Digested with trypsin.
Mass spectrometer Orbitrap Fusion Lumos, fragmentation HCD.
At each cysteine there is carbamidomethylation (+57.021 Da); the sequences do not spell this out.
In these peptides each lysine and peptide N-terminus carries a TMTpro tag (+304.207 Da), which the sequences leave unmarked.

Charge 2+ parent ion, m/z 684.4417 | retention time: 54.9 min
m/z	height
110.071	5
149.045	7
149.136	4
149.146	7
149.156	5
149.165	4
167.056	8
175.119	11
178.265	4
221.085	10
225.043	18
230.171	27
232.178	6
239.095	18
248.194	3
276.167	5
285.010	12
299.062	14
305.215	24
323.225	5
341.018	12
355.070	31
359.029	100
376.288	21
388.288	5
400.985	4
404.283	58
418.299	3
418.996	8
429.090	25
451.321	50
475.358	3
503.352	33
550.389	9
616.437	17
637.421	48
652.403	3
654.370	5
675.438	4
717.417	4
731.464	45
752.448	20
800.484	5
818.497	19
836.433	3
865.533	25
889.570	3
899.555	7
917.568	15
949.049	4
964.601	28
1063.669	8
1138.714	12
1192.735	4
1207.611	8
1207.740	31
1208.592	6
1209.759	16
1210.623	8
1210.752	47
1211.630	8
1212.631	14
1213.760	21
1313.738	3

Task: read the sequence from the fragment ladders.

The 2+ precursor at m/z 684.4417 corresponds to a neutral mass of 1366.869 Da.

y ladder (C-terminus first), start = water + proton (19.018):
y1 451.321: +432.303 = K(+304.21)
y2 550.389: +99.068 = V
y3 637.421: +87.032 = S
y4 752.448: +115.027 = D
y5 865.533: +113.085 = L/I
y6 964.601: +99.068 = V
From: last y ion; to: whole peptide (MH+); difference: 403.28 = V with the terminal +304.21

Start at 1.007 (a proton) and follow the b series from the N-terminus:
b1 404.283: +403.276 = V with the terminal +304.21
b2 503.352: +99.069 = V
b3 616.437: +113.085 = L/I
b4 731.464: +115.027 = D
b5 818.497: +87.033 = S
b6 917.568: +99.071 = V
Step from the final b ion to the whole peptide (MH+ - H2O): 432.30 = K(+304.21)

Assigned peptide VVLDSVK, theoretical mass 1366.868 Da. Note that the steps do not separate L from I.

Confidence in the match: 99%
Interpreted peaks:
b1	404.283
y1	451.321
y3	637.421
b4	731.464
b2	503.352
y6	964.601
y5	865.533
whole tag	305.215
a1	376.288
y4	752.448
b5	818.497
b3	616.437
b6	917.568
y2	550.389
b6-H2O	899.555
b5-H2O	800.484
parent-H2O^2+	675.438
a2	475.358
a6	889.570